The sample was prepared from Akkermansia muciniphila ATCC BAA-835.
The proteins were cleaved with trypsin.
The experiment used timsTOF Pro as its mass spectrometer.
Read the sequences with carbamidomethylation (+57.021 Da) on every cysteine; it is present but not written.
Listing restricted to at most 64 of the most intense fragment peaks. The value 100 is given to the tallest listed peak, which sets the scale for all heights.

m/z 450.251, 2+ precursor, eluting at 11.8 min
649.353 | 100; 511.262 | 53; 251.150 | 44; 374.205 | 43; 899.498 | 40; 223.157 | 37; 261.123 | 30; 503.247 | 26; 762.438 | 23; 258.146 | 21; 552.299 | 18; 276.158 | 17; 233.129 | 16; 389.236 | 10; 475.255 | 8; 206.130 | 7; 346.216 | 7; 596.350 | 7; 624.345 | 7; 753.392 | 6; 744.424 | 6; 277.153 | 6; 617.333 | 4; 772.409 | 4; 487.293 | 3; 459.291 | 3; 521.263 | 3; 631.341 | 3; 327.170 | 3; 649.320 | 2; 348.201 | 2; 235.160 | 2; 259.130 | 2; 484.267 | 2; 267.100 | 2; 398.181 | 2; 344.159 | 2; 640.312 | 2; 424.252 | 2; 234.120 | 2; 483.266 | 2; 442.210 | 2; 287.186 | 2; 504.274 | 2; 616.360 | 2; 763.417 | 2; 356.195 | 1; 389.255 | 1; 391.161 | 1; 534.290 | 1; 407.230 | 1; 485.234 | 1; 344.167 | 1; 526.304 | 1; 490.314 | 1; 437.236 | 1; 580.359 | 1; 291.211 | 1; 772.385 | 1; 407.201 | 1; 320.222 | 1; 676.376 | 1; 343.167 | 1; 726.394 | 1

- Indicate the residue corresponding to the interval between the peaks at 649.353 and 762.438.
  The interval measures 113.085 and matches leucine or isoleucine (L/I), residue mass 113.084.

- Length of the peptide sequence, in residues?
  It has 7 residues.

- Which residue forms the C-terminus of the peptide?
  Residue: lysine (K).

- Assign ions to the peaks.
  276.158: y2
389.236: y3
552.299: y4
649.353: y5
762.438: y6
251.150: b2
348.201: b3
511.262: b4
624.345: b5
753.392: b6
258.146: y2-H2O
259.130: y2-NH3
534.290: y4-H2O
631.341: y5-H2O
744.424: y6-H2O
223.157: a2
483.266: a4
596.350: a5
899.498: p
233.129: int PY-CO
261.123: int PY
277.153: int YI
374.205: int LPY
503.247: int PYIE

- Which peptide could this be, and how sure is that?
  - HLPYIEK, 99%

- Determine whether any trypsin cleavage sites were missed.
  It has none.